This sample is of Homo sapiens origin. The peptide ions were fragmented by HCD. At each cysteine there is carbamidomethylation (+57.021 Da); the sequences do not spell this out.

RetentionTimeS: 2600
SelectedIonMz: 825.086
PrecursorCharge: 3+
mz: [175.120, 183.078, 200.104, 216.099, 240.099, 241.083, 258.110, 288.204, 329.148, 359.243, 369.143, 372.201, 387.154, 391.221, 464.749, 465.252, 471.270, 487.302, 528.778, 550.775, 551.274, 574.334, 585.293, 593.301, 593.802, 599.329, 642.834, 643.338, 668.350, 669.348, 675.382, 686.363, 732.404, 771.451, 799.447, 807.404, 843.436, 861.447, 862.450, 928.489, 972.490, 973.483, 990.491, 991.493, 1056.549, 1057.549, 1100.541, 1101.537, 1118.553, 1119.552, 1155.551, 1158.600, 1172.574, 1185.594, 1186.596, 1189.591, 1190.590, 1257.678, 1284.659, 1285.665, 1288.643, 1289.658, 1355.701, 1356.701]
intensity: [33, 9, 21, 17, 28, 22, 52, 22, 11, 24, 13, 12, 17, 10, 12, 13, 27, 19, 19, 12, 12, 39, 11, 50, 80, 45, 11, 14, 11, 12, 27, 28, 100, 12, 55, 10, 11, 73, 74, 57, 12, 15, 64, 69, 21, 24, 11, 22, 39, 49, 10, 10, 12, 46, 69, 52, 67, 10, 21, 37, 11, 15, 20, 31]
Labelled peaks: 732.404: y7 | 862.450: y8 isotope | 861.447: y8 | 991.493: y9 isotope | 1190.590: y11 isotope | 990.491: y9 | 928.489: b8 | 799.447: b7 | 1189.591: y11 | 258.110: internal EQ | 593.301: b10(2+) | 1119.552: y10 isotope | 1185.594: b10 | 599.329: b5 | 1118.553: y10 | 574.334: y5 | 175.120: y1 | 1356.701: b12 isotope | 686.363: b6 | 240.099: internal EQ-H2O | 471.270: b4 | 675.382: y6 | 1057.549: b9 isotope | 359.243: y3 | 288.204: y2 | 200.104: internal AQ | 1284.659: b11 | 1056.549: b9 | 1355.701: b12 | 487.302: y4 | 528.778: b9(2+) | 387.154: internal EQE | 216.099: internal SQ | 643.338: b11(2+) isotope | 369.143: internal EQE-H2O | 465.252: b8(2+) isotope | 372.201: b3 | 464.749: b8(2+) | 551.274: y10-H2O(2+) isotope | 669.348: b12-H2O(2+) | 771.451: a7 | 550.775: y10-H2O(2+) | 668.350: b6-H2O | 642.834: b11(2+) | 1100.541: y10-H2O | 843.436: y8-H2O | 329.148: internal AQE | 391.221: b7-H2O(2+)
Leading candidate: RSQVQSLEQEVAQEEGTSQALR
Match confidence: 99%
Close rivals: none in contention
Modifications: none | Calculated monoisotopic mass: 2472.2205 Da | Share of listed intensity explained: 81% | Backbone bonds with an ion: 19 of 21 | Taxon: Homo sapiens | Precursor neutral mass: 2472.236 Da | Order taken from the database: R1-Q3